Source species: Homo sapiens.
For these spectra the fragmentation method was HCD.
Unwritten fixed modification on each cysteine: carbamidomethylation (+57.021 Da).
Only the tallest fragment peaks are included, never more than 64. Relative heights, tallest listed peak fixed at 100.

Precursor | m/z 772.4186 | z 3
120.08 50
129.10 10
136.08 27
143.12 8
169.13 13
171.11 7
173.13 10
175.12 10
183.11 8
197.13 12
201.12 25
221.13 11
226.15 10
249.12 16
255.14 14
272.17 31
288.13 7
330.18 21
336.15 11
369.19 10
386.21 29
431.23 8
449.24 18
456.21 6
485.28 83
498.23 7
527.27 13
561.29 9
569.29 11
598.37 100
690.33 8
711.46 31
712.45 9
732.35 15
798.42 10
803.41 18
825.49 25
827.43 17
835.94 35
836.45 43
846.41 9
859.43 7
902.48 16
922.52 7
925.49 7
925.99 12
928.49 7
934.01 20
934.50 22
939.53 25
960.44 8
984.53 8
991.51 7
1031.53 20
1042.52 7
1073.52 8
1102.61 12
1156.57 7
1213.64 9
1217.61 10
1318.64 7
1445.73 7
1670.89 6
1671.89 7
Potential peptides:
1. LSFTPVPKDDLYNNLIVNPR [0.99]
Theoretical neutral mass: 2314.2321 Da
Explained intensity: 78%
Bond coverage: 14 of 19
Source protein: Arginase-2, mitochondrial (ARG2, P78540)
Residues: 71-90
Stretches of unproven order: L1-S2, P5-V6, P7-K8, D9-L11
Identified fragments: y1+ 175.12; y2+ 272.17; y3+ 386.21; y4+ 485.28; y5+ 598.37; y6+ 711.46; y7+ 825.49; y8+ 939.53; y9+ 1102.61; y12+ 1445.73; y14+ 1670.89; y14++ 835.94; y16++ 934.01; y17++ 984.53; b2+ 201.12; b4+ 449.24; b11+ 1213.64; b15++ 859.43; y2-NH3+ 255.14; y3-NH3+ 369.19; y8-NH3+ 922.52; y14-NH3++ 827.43; y16-NH3++ 925.49; b2-H2O+ 183.11; b3-H2O+ 330.18; b4-H2O+ 431.23; a2+ 173.13; int(PV-CO) 169.13; int(PV) 197.13; int(FT-CO) 221.13; int(PK) 226.15; int(FT) 249.12; int(SFT) 336.15; int(PKDD) 456.21; int(PKDDL) 569.29; int(PKDDLY) 732.35; Imm-F 120.08; Imm-Y 136.08; y14++ 13C 836.45; y16-NH3++ 13C 925.99; y14+ 13C 1671.89